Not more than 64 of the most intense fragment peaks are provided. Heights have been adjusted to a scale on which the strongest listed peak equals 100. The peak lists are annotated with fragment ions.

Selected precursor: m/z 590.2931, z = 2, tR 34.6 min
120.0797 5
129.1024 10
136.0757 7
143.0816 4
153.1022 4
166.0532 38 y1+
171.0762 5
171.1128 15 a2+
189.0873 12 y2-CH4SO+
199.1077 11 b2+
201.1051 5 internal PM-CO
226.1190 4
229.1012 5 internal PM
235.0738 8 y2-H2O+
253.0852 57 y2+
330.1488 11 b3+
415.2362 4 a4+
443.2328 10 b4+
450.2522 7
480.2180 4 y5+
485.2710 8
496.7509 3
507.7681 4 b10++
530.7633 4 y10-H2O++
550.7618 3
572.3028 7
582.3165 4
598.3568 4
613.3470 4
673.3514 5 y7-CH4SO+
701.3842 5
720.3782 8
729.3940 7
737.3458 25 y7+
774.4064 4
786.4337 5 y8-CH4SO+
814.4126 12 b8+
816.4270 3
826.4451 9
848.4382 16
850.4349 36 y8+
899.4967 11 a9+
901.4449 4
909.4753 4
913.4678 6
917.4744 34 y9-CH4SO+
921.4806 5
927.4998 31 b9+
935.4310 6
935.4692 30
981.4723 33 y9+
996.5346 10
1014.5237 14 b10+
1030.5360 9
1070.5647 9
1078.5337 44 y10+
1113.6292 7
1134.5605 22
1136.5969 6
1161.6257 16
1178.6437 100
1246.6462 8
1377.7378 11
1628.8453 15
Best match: TPMLKEGGISM(+15.99)
Match confidence: 99%
Modifications: oxidation on M11; Elemental formula: C49H86N12O17S2; Calculated monoisotopic mass: 1178.5675 Da; Cleavages seen: 8 of 10; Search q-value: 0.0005; Species: Homo sapiens; Measured neutral mass: 1178.572 Da; Order not fixed by the main ion series: K5-E6

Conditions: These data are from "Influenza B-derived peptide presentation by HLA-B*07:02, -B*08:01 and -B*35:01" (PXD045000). This sample is of Homo sapiens origin. Sample conditions: strain: C1R.B*07:02; material: B-lymphoblastoid cells; genotype: transfected with HLA-B*07:02; treatment: uninfected; extract: HLA class I peptides immunopurified with W6/32 antibody; fraction: pool 7. No protease step here; the peptides were measured undigested. Run on Q Exactive.